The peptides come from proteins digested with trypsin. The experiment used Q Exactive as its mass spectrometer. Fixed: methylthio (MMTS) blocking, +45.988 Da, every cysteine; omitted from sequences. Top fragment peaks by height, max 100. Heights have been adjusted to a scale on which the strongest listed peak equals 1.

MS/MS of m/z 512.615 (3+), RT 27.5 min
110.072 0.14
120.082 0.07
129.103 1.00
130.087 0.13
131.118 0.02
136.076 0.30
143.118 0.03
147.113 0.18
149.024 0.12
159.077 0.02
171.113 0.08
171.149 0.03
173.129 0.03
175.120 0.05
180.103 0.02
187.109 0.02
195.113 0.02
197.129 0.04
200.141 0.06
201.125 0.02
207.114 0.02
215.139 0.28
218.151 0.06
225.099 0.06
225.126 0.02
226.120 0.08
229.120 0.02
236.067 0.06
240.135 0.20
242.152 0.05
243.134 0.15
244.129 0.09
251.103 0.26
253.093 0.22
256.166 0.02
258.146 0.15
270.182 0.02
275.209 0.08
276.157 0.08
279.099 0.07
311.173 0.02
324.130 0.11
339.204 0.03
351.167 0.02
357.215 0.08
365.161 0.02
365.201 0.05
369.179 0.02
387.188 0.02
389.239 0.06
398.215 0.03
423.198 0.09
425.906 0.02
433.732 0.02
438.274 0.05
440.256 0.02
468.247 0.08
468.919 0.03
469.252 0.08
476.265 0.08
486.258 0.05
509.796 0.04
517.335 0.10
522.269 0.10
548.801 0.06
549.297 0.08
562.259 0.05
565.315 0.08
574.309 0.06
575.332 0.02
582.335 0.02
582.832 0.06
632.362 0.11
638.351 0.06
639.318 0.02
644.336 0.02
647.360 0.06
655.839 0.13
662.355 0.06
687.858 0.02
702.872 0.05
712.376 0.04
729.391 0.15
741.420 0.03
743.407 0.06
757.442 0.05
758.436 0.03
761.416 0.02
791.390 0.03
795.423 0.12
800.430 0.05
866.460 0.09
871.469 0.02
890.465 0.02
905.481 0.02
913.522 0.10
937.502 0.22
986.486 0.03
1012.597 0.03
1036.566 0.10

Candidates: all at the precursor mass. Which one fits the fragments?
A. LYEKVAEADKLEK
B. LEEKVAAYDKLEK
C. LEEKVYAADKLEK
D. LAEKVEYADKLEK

B; LEEKVAAYDKLEK. Matched ions (b and y): 6 for A, 17 for B, 12 for C and 8 for D.

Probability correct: 99%
Fragment annotation: 147.113: y1 +K | 276.157: y2 +E | 389.239: y3 +L | 517.335: y4 +K | 632.362: y5 +D | 795.423: y6 +Y | 398.215: y6++ | 866.460: y7 +A | 433.732: y7++ | 937.502: y8 +A | 469.252: y8++ | 1036.566: y9 +V | 582.832: y10++ +K | 647.360: y11++ +E | 243.134: b2 +LE | 741.420: b7 | 574.309: b10++ +YDK | 129.103: y1-H2O | 130.087: y1-NH3 | 258.146: y2-H2O | 638.351: y11-H2O++ | 702.872: y12-H2O++ | 225.126: b2-H2O | 215.139: a2 | 242.152: internal VAA | 339.204: internal EKV-H2O | 357.215: internal EKV | 369.179: internal EEK-H2O | 387.188: internal EEK | 486.258: internal EEKV | 136.076: immonium Y
Apparently also in the isolation window: DHAVVVGVYRPPPK/3 at m/z 511.96, with 253.093: b2 | 324.130: b3 | 423.198: b4 | 438.274: y4 | 522.269: b5 | 913.522: y8 | 1012.597: y9